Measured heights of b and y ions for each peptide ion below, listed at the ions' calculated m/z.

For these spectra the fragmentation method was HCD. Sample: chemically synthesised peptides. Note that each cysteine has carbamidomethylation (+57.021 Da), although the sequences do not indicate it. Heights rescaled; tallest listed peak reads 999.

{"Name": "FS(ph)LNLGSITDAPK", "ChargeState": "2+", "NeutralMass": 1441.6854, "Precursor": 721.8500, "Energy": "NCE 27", "ions": [[147.113,40,"y1"],[244.166,190,"y2"],[315.074,70,"b2"],[315.203,100,"y3"],[430.230,50,"y4"],[508.275,20,"y10++"],[531.277,150,"y5"],[542.201,50,"b4"],[644.361,100,"y6"],[655.285,20,"b5"],[731.393,180,"y7"],[788.415,999,"y8"],[901.499,290,"y9"],[1015.542,370,"y10"],[1128.626,50,"y11"],[1295.624,10,"y12"]]}

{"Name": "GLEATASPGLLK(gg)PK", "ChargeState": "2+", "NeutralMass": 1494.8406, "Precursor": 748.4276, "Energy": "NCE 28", "ions": [[147.113,30,"y1"],[171.113,210,"b2"],[244.166,300,"y2"],[300.155,210,"b3"],[371.193,150,"b4"],[433.777,50,"y7++"],[472.240,110,"b5"],[477.293,40,"y8++"],[486.303,110,"y3"],[543.277,100,"b6"],[598.854,60,"y11++"],[599.388,90,"y4"],[630.309,100,"b7"],[663.375,50,"y12++"],[712.472,30,"y5"],[769.493,60,"y6"],[866.546,999,"y7"],[897.468,20,"b10"],[953.578,729,"y8"],[1010.552,50,"b11"],[1024.615,509,"y9"],[1125.663,380,"y10"],[1196.700,150,"y11"],[1252.690,140,"b12"],[1325.742,40,"y12"]]}

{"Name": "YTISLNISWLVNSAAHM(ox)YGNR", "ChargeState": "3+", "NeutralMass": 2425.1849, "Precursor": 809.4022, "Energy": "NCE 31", "ions": [[175.119,250,"y1"],[265.118,909,"b2"],[346.183,240,"y3"],[378.202,40,"b3"],[397.174,40,"y6++"],[465.234,230,"b4"],[509.247,220,"y4"],[568.749,160,"y10++"],[618.283,250,"y11++"],[656.282,250,"y5"],[674.825,280,"y12++"],[692.361,60,"b6"],[767.865,260,"y13++"],[793.341,380,"y6"],[811.381,999,"y14++"],[864.378,290,"y7"],[867.923,370,"y15++"],[924.944,679,"y16++"],[935.415,220,"y8"],[981.486,280,"y17++"],[1022.447,380,"y9"],[1025.002,839,"y18++"],[1081.544,340,"y19++"],[1136.490,589,"y10"],[1235.559,430,"y11"],[1348.643,260,"y12"],[1534.722,100,"y13"],[1621.754,130,"y14"]]}

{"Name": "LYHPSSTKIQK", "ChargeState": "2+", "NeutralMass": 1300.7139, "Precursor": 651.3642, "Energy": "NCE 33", "ions": [[147.113,60,"y1"],[275.171,70,"y2"],[277.155,20,"b2"],[388.255,40,"y3"],[414.214,859,"b3"],[444.761,120,"y8++"],[513.291,450,"y9++"],[516.350,20,"y4"],[594.822,40,"y10++"],[617.398,20,"y5"],[704.430,30,"y6"],[791.462,90,"y7"],[888.515,999,"y8"],[914.473,30,"b8"],[1025.574,50,"y9"],[1027.557,30,"b9"],[1155.616,10,"b10"]]}

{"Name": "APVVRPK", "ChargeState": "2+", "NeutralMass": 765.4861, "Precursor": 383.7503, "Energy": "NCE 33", "ions": [[147.113,170,"y1"],[169.097,170,"b2"],[244.166,90,"y2"],[268.166,30,"b3"],[299.705,20,"y5++"],[348.232,549,"y6++"],[400.267,100,"y3"],[499.335,779,"y4"],[523.335,20,"b5"],[598.404,999,"y5"],[695.456,230,"y6"]]}

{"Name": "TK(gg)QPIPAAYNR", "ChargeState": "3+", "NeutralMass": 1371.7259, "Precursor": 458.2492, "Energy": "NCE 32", "ions": [[175.119,50,"y1"],[236.629,10,"b3++"],[285.156,20,"b4++"],[289.162,10,"y2"],[344.193,80,"b2"],[346.180,110,"y6++"],[452.225,40,"y3"],[472.251,430,"b3"],[523.262,130,"y4"],[569.304,100,"b4"],[594.299,180,"y5"],[682.388,40,"b5"],[691.352,999,"y6"]]}

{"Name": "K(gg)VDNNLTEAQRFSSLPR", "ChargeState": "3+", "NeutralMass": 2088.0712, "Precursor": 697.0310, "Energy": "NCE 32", "ions": [[175.119,30,"y1"],[272.172,20,"y2"],[342.214,40,"b2"],[457.241,30,"b3"],[472.288,10,"y4"],[531.296,80,"y9++"],[559.320,10,"y5"],[595.817,30,"y10++"],[646.341,150,"y11++"],[702.883,120,"y12++"],[706.388,30,"y6"],[759.905,140,"y13++"],[798.410,10,"b6"],[816.926,320,"y14++"],[874.440,999,"y15++"],[923.974,300,"y16++"]]}

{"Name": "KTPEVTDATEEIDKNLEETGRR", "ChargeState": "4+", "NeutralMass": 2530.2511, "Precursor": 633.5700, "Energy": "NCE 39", "ions": [[175.119,999,"y1"],[230.150,123,"b2"],[245.148,53,"y4++"],[430.733,53,"y7++"],[444.241,70,"y11+++"],[456.245,53,"b4"],[487.754,140,"y8++"],[489.289,70,"y4"],[551.802,841,"y9++"],[555.314,53,"b5"],[609.315,333,"y10++"],[618.332,88,"y5"],[665.857,263,"y11++"],[730.379,421,"y12++"],[747.374,70,"y6"],[771.388,88,"b7"],[786.387,123,"b21+++"],[794.900,245,"y13++"],[842.425,53,"b8"],[845.424,228,"y14++"],[880.942,228,"y15++"],[938.456,158,"y16++"],[957.471,88,"b17++"],[988.980,281,"y17++"],[1038.514,158,"y18++"],[1102.596,53,"y9"],[1103.035,70,"y19++"]]}